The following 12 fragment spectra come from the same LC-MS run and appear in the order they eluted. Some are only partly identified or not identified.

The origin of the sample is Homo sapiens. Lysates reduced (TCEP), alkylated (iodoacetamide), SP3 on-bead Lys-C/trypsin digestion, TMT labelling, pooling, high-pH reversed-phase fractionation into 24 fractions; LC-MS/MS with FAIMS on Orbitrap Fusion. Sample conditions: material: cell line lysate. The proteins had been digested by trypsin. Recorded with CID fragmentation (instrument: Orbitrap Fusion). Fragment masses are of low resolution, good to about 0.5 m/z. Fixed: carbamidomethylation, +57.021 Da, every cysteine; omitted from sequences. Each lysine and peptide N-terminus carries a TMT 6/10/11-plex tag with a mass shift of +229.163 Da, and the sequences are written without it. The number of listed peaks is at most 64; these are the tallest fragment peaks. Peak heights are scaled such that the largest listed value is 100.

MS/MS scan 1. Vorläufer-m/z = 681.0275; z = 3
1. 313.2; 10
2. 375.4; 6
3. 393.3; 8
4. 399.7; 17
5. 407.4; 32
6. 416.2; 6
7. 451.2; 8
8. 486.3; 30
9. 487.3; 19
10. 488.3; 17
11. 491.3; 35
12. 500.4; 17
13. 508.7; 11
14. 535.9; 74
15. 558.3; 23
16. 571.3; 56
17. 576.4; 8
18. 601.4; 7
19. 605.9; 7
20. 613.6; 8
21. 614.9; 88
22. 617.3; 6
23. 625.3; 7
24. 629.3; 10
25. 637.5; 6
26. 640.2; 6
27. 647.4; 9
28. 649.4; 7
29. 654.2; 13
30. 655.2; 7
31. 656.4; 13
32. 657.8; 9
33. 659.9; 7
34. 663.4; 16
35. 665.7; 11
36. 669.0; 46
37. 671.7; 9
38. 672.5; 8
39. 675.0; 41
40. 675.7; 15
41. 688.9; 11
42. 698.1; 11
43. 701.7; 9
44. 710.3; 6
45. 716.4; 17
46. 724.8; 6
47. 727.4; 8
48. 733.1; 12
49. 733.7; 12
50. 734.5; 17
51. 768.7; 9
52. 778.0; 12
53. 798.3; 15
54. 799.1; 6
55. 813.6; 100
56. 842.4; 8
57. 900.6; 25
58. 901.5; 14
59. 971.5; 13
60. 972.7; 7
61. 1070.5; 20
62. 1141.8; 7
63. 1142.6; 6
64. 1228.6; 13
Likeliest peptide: EEPAAAGSGAASPS[-18.0106]AAEK
P(correct): 0.65
Also possible: EEPAAAGSGAASPSAAE[-18.0106]K (0.25)
Annotated peaks (first sequence):
m/z 813.6: y6
m/z 614.9: b12++
m/z 535.9: b10++
m/z 571.3: b11++
m/z 675.0: parent-H2O+++
m/z 491.3: b9-H2O++
m/z 407.4: y6++
m/z 486.3: y8++
m/z 900.6: y7
m/z 558.3: y3-H2O
m/z 1070.5: b10
m/z 716.4: y5
m/z 500.4: b9++
m/z 663.4: b13++
m/z 798.3: b6
m/z 901.5: y7 iso1
m/z 656.4: b4
m/z 1228.6: b12
m/z 971.5: y8
m/z 733.7: b15++
m/z 688.9: b14-H2O++
m/z 698.1: b14++
m/z 647.4: y4
m/z 657.8: y13++
m/z 842.4: y17++
m/z 727.4: b5
m/z 576.4: y3
m/z 972.7: y8 iso1
m/z 605.9: b12-H2O++

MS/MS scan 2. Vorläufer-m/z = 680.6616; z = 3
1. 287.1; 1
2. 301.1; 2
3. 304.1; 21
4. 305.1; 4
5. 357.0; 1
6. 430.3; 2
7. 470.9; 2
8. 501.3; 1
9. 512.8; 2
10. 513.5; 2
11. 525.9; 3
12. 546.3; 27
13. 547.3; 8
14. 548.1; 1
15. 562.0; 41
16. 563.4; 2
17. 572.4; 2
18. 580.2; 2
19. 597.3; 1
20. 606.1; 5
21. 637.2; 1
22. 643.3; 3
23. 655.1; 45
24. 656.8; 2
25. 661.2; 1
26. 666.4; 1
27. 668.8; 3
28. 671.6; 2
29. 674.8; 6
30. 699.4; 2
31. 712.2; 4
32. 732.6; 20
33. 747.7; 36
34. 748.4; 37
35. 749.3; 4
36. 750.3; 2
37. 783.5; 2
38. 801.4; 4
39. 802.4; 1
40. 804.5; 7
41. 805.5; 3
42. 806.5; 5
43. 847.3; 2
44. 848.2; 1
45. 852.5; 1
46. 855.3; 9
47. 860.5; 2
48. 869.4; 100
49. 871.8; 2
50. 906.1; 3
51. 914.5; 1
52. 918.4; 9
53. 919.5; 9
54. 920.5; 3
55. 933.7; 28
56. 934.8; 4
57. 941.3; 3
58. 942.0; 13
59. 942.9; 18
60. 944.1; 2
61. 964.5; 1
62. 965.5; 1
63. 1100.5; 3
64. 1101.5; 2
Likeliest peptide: AEAAASALADADADLEER and a sodium ion in place of a proton (+21.982 Da), position not fixed by the fragments
P(correct): 0.90
Annotated peaks:
m/z 869.4: y7
m/z 655.1: b12++
m/z 747.7: b14++
m/z 933.7: b17++
m/z 546.3: y4
m/z 304.1: y2
m/z 732.6: y6
m/z 547.3: y4 iso1
m/z 804.5: b15++
m/z 674.8: parent-H2O+++
m/z 801.4: b7
m/z 1100.5: b10
m/z 430.3: b2
m/z 572.4: b4
m/z 699.4: y13++
m/z 1101.5: b10 iso1
m/z 802.4: b7 iso1

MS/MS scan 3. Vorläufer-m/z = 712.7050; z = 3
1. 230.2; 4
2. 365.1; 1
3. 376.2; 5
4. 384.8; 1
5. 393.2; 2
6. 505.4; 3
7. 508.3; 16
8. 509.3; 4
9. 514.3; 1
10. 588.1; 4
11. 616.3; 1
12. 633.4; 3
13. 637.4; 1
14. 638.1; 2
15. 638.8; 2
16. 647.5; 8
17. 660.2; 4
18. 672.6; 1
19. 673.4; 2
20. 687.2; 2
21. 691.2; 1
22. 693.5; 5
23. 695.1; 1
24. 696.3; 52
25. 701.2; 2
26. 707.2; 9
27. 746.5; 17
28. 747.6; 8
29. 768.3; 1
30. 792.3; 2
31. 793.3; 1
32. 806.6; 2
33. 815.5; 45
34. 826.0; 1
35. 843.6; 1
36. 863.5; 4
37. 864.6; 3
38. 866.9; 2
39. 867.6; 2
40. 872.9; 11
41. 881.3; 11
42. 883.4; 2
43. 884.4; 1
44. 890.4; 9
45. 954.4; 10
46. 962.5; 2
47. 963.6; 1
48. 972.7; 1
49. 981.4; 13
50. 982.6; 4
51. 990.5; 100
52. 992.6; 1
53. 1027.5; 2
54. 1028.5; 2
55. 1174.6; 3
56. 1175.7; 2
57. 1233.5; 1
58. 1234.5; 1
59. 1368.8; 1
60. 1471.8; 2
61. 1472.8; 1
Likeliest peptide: no confident match

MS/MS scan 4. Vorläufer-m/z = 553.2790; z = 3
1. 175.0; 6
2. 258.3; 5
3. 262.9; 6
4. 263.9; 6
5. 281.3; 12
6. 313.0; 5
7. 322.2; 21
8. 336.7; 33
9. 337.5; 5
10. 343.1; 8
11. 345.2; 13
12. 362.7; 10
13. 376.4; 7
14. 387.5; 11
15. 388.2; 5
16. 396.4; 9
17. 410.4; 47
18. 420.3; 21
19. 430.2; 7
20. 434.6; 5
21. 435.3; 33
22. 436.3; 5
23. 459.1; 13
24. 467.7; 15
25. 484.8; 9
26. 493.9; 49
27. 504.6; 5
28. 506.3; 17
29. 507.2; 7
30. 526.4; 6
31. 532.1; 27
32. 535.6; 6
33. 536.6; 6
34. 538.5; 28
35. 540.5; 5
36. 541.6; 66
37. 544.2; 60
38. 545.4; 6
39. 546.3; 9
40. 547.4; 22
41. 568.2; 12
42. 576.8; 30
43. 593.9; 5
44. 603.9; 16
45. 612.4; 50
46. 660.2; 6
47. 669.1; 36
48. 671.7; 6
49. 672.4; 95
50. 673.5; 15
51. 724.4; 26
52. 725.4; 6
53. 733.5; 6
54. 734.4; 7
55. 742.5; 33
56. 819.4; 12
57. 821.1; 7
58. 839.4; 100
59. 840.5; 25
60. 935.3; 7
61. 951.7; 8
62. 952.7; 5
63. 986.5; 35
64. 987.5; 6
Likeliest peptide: ISNQFDW[+31.9898]ALM[+15.9949]R
P(correct): 0.90
Share of listed intensity explained: 71%
Annotated peaks:
m/z 839.4: y6
m/z 672.4: b4
m/z 544.2: b3
m/z 612.4: b8++
m/z 493.9: y7++
m/z 410.4: b5++
m/z 669.1: b9++
m/z 986.5: y7
m/z 742.5: b10++
m/z 435.3: y3
m/z 336.7: b4++
m/z 576.8: b7++
m/z 724.4: y5
m/z 840.5: y6 iso1
m/z 547.4: parent-H2O+++
m/z 420.3: y6++
m/z 322.2: y2
m/z 506.3: y4
m/z 673.5: b4 iso1
m/z 467.7: b6++
m/z 819.4: b5
m/z 362.7: y5++
m/z 484.8: y7-H2O++
m/z 507.2: y4 iso1
m/z 430.2: b2
m/z 526.4: b3-H2O
m/z 725.4: y5 iso1
m/z 545.4: b3 iso1
m/z 733.5: b10-H2O++
m/z 987.5: y7 iso1
m/z 436.3: y3 iso1

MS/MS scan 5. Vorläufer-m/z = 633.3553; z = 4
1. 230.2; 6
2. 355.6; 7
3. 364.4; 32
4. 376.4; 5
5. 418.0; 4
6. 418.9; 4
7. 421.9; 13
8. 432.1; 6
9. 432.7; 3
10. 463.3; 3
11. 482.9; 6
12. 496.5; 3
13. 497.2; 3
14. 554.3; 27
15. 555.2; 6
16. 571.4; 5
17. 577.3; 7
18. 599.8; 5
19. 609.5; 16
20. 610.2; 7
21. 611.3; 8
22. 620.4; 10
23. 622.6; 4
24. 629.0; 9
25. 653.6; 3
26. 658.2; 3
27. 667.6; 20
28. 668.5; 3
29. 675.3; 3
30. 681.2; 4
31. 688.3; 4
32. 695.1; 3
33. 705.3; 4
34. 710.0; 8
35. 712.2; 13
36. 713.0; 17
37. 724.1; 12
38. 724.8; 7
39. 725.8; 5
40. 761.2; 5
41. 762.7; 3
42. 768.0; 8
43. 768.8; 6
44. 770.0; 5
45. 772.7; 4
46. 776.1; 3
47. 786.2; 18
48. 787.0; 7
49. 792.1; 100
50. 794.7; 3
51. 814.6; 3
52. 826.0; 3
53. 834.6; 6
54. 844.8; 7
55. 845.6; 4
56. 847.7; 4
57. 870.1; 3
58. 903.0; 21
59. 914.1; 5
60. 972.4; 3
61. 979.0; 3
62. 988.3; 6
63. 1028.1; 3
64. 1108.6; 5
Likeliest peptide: KFEEDLLLLEDQNSK plus a sodium ion in place of a proton (+21.982 Da), site not determined
P(correct): 0.90
Annotated peaks:
m/z 554.3: b5++
m/z 667.6: b7++
m/z 712.2: y10++
m/z 421.9: y5++
m/z 724.1: b8++
m/z 629.0: parent-H2O++++
m/z 611.3: b6++
m/z 577.3: y3
m/z 834.6: y12++
m/z 705.3: y4
m/z 463.3: y2

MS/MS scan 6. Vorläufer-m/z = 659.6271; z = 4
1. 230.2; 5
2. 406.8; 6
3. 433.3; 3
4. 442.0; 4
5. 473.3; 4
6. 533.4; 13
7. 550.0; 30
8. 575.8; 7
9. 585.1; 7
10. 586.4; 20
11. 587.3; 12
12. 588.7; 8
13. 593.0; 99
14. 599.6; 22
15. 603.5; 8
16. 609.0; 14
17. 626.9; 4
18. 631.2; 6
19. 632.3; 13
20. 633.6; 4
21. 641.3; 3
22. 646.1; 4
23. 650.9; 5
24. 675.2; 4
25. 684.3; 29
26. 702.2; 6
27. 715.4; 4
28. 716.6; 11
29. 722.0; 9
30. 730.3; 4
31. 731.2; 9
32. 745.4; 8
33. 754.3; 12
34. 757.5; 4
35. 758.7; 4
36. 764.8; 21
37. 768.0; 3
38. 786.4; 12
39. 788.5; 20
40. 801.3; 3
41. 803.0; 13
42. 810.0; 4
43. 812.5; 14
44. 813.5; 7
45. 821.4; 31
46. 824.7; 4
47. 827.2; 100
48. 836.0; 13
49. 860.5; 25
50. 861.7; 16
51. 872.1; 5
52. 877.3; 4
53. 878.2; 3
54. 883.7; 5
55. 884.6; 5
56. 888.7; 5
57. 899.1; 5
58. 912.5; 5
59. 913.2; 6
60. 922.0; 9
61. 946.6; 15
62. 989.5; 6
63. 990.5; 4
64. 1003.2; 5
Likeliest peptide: no confident match

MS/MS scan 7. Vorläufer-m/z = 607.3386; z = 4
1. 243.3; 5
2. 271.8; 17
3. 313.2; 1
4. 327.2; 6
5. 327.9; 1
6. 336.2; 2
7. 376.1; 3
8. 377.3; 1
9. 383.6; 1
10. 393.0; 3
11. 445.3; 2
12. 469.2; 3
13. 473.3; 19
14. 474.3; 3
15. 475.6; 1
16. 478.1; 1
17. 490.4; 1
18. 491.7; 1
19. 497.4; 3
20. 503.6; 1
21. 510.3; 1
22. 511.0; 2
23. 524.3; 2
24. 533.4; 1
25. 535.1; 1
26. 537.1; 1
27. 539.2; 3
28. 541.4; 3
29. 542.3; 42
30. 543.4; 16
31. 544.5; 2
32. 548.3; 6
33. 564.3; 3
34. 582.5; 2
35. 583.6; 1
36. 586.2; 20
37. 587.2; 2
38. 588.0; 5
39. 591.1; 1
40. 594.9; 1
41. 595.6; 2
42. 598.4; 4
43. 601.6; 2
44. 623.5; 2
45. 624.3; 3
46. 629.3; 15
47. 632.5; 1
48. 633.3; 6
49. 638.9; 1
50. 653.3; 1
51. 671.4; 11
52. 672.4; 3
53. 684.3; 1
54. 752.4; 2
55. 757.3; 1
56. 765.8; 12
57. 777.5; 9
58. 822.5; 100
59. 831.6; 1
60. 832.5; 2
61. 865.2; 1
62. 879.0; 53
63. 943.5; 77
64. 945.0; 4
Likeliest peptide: EMLFEGGPRPWILEPS[-18.0106]K
P(correct): 0.90
Share of listed intensity explained: 21%
Annotated peaks:
m/z 542.3: y3
m/z 271.8: y3++
m/z 543.4: y3 iso1
m/z 765.8: b11++ or y12-H2O++
m/z 671.4: y4
m/z 393.0: y5++
m/z 376.1: y1
m/z 336.2: y4++
m/z 524.3: y3-H2O

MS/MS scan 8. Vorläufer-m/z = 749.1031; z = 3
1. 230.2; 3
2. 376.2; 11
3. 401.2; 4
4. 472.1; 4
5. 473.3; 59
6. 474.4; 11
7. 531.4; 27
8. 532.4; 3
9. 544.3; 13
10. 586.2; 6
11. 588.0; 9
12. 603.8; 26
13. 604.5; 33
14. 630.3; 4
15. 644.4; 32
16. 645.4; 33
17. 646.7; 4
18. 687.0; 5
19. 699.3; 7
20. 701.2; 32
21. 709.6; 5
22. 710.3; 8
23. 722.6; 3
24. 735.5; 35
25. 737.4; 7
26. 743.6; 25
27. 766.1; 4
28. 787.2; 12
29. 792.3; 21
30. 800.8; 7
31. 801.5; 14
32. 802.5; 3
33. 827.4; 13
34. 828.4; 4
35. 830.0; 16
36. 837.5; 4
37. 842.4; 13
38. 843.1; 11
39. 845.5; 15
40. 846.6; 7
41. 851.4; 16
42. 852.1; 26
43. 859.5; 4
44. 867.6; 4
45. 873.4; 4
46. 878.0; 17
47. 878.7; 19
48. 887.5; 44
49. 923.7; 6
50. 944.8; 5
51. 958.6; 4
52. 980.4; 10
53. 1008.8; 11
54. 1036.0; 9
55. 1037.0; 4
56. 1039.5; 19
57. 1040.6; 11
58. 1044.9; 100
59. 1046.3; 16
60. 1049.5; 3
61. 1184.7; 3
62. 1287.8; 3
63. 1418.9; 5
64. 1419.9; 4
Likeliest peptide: GNAGGIQPDLLISLTAPK and a sodium ion in place of a proton (+21.982 Da), position not fixed by the fragments
P(correct): 0.90
Annotated peaks:
m/z 473.3: y2
m/z 735.5: b13-H2O++
m/z 645.4: y4
m/z 701.2: b12++
m/z 644.4: b11++
m/z 531.4: b9++
m/z 878.0: b16-H2O++
m/z 851.4: b15++
m/z 845.5: y6
m/z 544.3: y3
m/z 827.4: b7
m/z 842.4: b15-H2O++
m/z 474.4: y2 iso1
m/z 376.2: y1
m/z 980.4: y17++
m/z 588.0: b10++
m/z 846.6: y6 iso1
m/z 699.3: b6
m/z 586.2: b5
m/z 1418.9: y11
m/z 401.2: b2
m/z 828.4: b7 iso1
m/z 1419.9: y11 iso1
m/z 958.6: y7
m/z 859.5: y14++
m/z 1184.7: y9
m/z 1287.8: b11

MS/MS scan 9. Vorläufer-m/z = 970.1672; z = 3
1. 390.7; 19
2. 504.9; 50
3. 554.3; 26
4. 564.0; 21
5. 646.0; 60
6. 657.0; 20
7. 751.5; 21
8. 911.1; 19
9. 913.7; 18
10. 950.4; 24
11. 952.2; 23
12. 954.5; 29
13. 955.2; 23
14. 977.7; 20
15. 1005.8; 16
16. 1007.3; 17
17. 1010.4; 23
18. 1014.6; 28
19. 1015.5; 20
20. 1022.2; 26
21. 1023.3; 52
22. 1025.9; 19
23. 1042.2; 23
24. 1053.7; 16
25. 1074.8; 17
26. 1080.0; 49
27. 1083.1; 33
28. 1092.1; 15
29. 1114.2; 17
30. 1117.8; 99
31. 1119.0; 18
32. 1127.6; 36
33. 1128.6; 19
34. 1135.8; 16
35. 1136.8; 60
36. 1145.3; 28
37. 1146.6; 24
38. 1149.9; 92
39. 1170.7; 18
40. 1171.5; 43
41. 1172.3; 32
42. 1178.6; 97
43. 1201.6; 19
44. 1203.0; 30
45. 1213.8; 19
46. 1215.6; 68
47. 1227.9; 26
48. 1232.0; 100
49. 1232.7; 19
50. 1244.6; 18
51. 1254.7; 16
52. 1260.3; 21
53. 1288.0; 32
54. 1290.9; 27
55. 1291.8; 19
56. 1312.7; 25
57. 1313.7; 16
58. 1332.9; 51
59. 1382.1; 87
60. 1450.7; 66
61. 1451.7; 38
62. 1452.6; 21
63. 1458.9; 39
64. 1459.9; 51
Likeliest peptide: EAILNDEIYCPPETAVLLASYAVQ
P(correct): 0.90
Share of listed intensity explained: 31%; Specificity: one end was not made by the enzyme
Annotated peaks:
m/z 1382.1: b23++
m/z 1215.6: b20++
m/z 1450.7: b10
m/z 1023.3: b16++
m/z 1080.0: b17++
m/z 1171.5: b19++
m/z 1458.9: y14
m/z 1451.7: b10 iso1
m/z 1127.6: b8
m/z 1288.0: b21-H2O++
m/z 1014.6: b7
m/z 1290.9: b9
m/z 751.5: y7
m/z 1015.5: b7 iso1
m/z 1291.8: b9 iso1
m/z 1128.6: b8 iso1
m/z 1135.8: y11

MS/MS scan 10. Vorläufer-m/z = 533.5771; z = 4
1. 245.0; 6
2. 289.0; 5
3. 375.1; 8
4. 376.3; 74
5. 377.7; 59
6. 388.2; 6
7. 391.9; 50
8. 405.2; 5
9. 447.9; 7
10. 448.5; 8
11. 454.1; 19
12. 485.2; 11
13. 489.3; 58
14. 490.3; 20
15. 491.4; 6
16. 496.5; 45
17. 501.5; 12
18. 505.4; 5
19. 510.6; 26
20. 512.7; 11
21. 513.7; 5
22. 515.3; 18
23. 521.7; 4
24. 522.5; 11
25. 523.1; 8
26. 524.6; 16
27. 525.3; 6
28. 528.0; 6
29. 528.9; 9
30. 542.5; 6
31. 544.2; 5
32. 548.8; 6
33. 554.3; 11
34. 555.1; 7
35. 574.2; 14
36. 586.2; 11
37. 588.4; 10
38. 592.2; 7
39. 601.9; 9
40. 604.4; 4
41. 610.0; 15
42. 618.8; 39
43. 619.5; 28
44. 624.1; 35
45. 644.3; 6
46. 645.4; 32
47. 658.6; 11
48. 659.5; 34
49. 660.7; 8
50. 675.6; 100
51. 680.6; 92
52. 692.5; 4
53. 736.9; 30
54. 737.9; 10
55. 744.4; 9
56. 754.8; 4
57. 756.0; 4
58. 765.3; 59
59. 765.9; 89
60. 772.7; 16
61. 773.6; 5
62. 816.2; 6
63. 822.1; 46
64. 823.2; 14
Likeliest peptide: unknown

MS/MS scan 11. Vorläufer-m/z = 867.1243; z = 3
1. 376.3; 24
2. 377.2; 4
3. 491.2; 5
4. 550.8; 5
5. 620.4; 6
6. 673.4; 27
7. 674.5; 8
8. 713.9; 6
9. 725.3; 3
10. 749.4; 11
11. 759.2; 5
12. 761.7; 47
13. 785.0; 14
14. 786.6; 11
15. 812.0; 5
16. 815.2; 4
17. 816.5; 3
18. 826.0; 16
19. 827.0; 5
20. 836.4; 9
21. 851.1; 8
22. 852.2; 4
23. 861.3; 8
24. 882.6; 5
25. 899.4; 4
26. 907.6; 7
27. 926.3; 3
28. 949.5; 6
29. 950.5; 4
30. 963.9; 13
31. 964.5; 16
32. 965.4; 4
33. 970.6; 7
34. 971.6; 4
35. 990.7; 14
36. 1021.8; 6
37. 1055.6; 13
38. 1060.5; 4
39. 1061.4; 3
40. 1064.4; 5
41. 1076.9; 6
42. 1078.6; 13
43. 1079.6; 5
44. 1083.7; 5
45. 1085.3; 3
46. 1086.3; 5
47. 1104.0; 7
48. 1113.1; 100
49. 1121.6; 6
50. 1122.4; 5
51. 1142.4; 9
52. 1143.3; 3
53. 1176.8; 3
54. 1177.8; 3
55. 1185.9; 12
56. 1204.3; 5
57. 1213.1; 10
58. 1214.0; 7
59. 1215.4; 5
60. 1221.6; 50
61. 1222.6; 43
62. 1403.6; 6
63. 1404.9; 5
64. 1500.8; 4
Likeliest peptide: SLQDIIAILGMDELSEEDK + a sodium ion in place of a proton (+21.982 Da) (site open)
P(correct): 0.90
Annotated peaks:
m/z 761.7: b12++
m/z 673.4: b4
m/z 376.3: y1
m/z 964.5: y15++
m/z 826.0: b13++
m/z 990.7: b16++
m/z 1078.6: y7
m/z 749.4: y4
m/z 786.6: b5
m/z 836.4: y5
m/z 1142.4: y18++
m/z 674.5: b4 iso1
m/z 851.1: y13++
m/z 970.6: b7
m/z 907.6: y14++
m/z 1403.6: y10
m/z 620.4: y3
m/z 949.5: y6
m/z 1079.6: y7 iso1
m/z 1083.7: b8
m/z 1060.5: y7-H2O
m/z 971.6: b7 iso1
m/z 377.2: y1 iso1
m/z 950.5: y6 iso1
m/z 1061.4: y7-H2O iso1

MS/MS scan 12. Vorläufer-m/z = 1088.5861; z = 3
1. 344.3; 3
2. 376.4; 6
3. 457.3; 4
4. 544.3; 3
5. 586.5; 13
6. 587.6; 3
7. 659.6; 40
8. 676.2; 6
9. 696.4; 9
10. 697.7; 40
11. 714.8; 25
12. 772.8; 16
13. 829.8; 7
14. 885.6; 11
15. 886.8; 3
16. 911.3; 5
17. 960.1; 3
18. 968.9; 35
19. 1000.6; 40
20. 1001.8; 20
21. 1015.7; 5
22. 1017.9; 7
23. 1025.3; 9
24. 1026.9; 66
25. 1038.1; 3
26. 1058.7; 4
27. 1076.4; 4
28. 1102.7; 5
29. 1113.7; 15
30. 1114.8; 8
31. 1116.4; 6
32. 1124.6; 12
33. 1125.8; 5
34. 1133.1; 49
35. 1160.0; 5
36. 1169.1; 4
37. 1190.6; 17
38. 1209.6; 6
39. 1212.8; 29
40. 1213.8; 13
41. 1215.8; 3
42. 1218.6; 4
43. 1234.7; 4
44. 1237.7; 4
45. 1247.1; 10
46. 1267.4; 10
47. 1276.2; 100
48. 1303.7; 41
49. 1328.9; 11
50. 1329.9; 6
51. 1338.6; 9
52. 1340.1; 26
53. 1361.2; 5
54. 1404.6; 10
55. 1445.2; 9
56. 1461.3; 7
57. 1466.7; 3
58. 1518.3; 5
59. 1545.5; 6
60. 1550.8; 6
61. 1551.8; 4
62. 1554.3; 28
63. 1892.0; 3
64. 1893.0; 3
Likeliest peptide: NLSDLIDLVPSLCEDLLSSVDQPLK with a sodium ion in place of a proton (+21.982 Da) (unlocalised)
P(correct): 0.90
Annotated peaks:
m/z 1026.9: y16++
m/z 1133.1: y18++
m/z 1000.6: b7
m/z 659.6: b4
m/z 968.9: b15++
m/z 1212.8: b9
m/z 1340.1: b22++
m/z 714.8: y4
m/z 1190.6: y19++
m/z 1113.7: b8
m/z 586.5: y3
m/z 1213.8: b9 iso1
m/z 885.6: b6
m/z 1328.9: y10
m/z 1247.1: y20++
m/z 1404.6: y23++
m/z 1445.2: b24++
m/z 1025.3: b16++
m/z 1114.8: b8 iso1
m/z 376.4: y1
m/z 1329.9: y10 iso1
m/z 1015.7: y7
m/z 1102.7: y8
m/z 457.3: b2
m/z 1237.7: y20-H2O++
m/z 1076.4: y17++
m/z 544.3: b3
m/z 1215.8: y9
m/z 344.3: b1
m/z 886.8: b6 iso1
m/z 587.6: y3 iso1